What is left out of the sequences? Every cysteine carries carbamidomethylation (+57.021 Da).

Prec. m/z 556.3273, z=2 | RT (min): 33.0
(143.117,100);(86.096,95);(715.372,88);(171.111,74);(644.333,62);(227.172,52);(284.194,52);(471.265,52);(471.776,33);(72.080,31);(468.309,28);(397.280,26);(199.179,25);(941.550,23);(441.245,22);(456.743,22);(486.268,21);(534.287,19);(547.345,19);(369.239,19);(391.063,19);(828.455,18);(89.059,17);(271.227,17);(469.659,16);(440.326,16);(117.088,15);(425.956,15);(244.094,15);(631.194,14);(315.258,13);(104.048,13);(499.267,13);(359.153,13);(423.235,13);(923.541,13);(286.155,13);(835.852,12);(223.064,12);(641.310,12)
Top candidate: AVLLAGQPGTGK (90%)
Elemental formula: C49H86N14O15
Theoretical neutral mass: 1110.6397 Da
Precursor mass error: +0.3 ppm
Intensity explained: 66%
Cleavages seen: 4 of 11
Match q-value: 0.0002
From protein: RuvB-like helicase (L484_013017, W9RVL3)
Position in protein: 68-79
Precursor neutral mass: 1110.640 Da
Interpreted peaks:
(143.117,100) <a2>;(86.096,95) <imm(L/I)>;(715.372,88) <y8>;(171.111,74) <b2>;(644.333,62) <y7>;(227.172,52) <int. LL>;(284.194,52) <b3>;(471.265,52) <y10++>;(471.776,33) <?>;(72.080,31) <imm(V)>;(468.309,28) <b5>;(397.280,26) <b4>;(199.179,25) <int. LL-CO>;(941.550,23) <y10>;(441.245,22) <y5-H2O>;(456.743,22) <?>;(486.268,21) <?>;(534.287,19) <?>;(547.345,19) <?>;(369.239,19) <?>;(391.063,19) <?>;(828.455,18) <y9>;(89.059,17) <?>;(271.227,17) <?>;(469.659,16) <?>;(440.326,16) <?>;(117.088,15) <?>;(425.956,15) <?>;(244.094,15) <?>;(631.194,14) <?>;(315.258,13) <?>;(104.048,13) <?>;(499.267,13) <?>;(359.153,13) <?>;(423.235,13) <?>;(923.541,13) <y10-H2O>;(286.155,13) <?>;(835.852,12) <?>;(223.064,12) <?>;(641.310,12) <?>

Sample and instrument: The sample was prepared from Morus alba. The sample: material: suspension culture cells; extract: total protein, phenol extraction, tryptic digest. Cleaved with trypsin. Which instrument and fragmentation? 6550 iFunnel Q-TOF LC/MS and CID.